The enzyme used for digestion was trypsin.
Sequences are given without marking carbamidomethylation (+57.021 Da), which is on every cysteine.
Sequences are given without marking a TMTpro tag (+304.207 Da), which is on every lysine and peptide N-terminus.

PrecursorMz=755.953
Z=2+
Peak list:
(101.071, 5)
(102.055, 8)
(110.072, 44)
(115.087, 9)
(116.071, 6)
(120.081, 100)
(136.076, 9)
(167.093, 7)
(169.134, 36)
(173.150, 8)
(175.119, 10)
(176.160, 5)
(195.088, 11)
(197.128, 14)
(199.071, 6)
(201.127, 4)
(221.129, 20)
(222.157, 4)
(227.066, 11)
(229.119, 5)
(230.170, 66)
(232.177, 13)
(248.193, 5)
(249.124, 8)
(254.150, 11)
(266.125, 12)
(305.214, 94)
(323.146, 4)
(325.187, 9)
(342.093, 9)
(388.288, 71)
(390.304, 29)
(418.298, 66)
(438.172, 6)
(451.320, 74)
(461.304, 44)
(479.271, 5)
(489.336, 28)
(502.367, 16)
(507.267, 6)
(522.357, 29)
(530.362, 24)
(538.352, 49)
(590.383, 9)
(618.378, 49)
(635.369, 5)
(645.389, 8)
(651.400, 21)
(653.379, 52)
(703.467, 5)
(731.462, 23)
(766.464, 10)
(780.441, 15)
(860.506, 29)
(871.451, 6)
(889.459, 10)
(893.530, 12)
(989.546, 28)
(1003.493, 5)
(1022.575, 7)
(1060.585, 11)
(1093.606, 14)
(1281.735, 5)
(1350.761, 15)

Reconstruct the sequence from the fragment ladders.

Precursor at m/z 755.953 and 2+, hence neutral mass 1509.891 Da.

y series read C-terminus first; origin at water plus a proton (19.018):
y1 451.320: +432.302 = K(+304.21)
y2 522.357: +71.037 = A
y3 651.400: +129.043 = E
y4 780.441: +129.041 = E
y5 893.530: +113.089 = L/I
y6 1022.575: +129.045 = perhaps E
y7 1093.606: +71.031 = A
MH+ - last y ion: 417.29 = L/I with the terminal +304.21

b ladder (N-terminus first), start = proton (1.007):
b1 418.298: +417.291 = L/I with the terminal +304.21
b2 489.336: +71.038 = A
b3 618.378: +129.042 = perhaps E
b4 731.462: +113.084 = L/I
b5 860.506: +129.044 = E
b6 989.546: +129.040 = E
b7 1060.585: +71.039 = A
Interval from the last b ion to the full peptide (MH+ less H2O): 432.30 = K(+304.21)

Result: LA[129.042]LEEAK, incomplete where a mass is shown. L is written for L/I.

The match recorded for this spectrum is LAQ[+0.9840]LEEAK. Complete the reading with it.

The gap of 129.042 is Q[+0.9840], calculated 129.043.
Its calculated mass is 1509.890 Da, and the precursor gives 1509.891.

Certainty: 0.99
Fragment annotation: tag ion (305.214), y1 (451.320), b1 (418.298), b3 (618.378), a1 (390.304), y2 (522.357), b5 (860.506), b2 (489.336), b6 (989.546), b4 (731.462), y3 (651.400), y4 (780.441), y7 (1093.606), y5 (893.530), b7 (1060.585), a3 (590.383), imm E (102.055), y6 (1022.575), a4 (703.467)